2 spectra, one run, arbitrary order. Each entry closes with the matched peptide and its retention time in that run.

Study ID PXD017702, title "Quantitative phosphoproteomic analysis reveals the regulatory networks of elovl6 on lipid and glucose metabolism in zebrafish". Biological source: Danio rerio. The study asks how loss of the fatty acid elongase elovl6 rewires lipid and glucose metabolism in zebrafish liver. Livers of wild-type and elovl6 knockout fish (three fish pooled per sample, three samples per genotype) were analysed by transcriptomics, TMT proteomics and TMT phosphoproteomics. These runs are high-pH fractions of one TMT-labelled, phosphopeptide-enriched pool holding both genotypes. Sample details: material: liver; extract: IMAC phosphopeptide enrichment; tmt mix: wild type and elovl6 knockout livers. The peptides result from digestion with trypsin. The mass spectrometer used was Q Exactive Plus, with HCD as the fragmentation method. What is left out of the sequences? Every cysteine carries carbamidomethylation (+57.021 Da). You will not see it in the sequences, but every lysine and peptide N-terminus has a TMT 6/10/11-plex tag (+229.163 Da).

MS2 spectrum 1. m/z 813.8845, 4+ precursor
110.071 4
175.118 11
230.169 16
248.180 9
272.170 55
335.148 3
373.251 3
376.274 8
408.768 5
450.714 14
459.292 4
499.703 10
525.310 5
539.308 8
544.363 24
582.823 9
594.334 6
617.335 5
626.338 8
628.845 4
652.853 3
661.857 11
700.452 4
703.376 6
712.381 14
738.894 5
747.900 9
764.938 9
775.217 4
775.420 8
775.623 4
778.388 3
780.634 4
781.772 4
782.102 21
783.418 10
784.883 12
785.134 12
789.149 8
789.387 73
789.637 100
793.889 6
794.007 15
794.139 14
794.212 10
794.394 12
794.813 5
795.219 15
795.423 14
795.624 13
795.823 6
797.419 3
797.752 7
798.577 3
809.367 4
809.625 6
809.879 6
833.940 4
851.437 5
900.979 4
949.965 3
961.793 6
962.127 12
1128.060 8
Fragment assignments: 175.118 is y1 +R | 272.170 is y2 +P | 499.703 is y7++ | 373.251 is b3++ +KAS | 408.768 is b4++ +A | 459.292 is b5++ +T | 539.308 is b6++ +C | 582.823 is b7++ +S | 626.338 is b8++ +S | 661.857 is b9++ +A | 712.381 is b10++ +T | 747.900 is b11++ +A | 783.418 is b12++ +A | 833.940 is b13++ +T | 1128.060 is b19++ | 450.714 is y7-H3PO4++ | 617.335 is b8-H2O++ | 652.853 is b9-H2O++ | 703.376 is b10-H2O++ | 738.894 is b11-H2O++ | 789.387 is precursor-H3PO4++++ | 809.625 is precursor-NH3++++ | 230.169 is tag ion | 789.637 is precursor-H3PO4++++ iso1 | 809.879 is precursor-NH3++++ iso1
Leading candidate: KASATCSSATAATSSGLEDWGCRS[+79.9663]PR
Reliability: very high
Alternative assignments: none in contention
Recorded at 28.9 min

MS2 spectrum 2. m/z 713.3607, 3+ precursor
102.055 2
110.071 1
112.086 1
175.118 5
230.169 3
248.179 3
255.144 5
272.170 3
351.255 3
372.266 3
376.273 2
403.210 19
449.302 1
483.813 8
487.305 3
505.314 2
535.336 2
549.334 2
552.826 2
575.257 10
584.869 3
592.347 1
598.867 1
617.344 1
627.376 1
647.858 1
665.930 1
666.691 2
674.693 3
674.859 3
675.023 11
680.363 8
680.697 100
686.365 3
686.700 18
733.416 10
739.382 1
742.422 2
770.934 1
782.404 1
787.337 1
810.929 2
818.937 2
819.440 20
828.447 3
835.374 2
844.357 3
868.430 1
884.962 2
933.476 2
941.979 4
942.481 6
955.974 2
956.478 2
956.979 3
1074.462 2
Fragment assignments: 175.118 is y1 +R | 272.170 is y2 +P | 403.210 is y3 +M | 575.257 is y5 +GD | 787.337 is y7 +PD | 844.357 is y8 +G | 1074.462 is y10 +MV | 372.266 is b2++ +KR | 449.302 is b4++ +PG | 647.858 is b7++ +S[+79.9663]MV | 782.404 is b10++ +GPD | 868.430 is b12++ +GD | 255.144 is y2-NH3 | 483.813 is b5-H3PO4++ | 549.334 is b6-H3PO4++ | 598.867 is b7-H3PO4++ | 627.376 is b8-H3PO4++ | 733.416 is b10-H3PO4++ | 819.440 is b12-H3PO4++ | 884.962 is b13-H3PO4++ | 680.697 is precursor-H3PO4+++ | 112.086 is R-NH3 immonium | 230.169 is tag ion
Leading candidate: KRPGS[+79.9663]MVGPDGDMPR
Reliability: very high
Alternative assignments: none in contention
Recorded at 24.7 min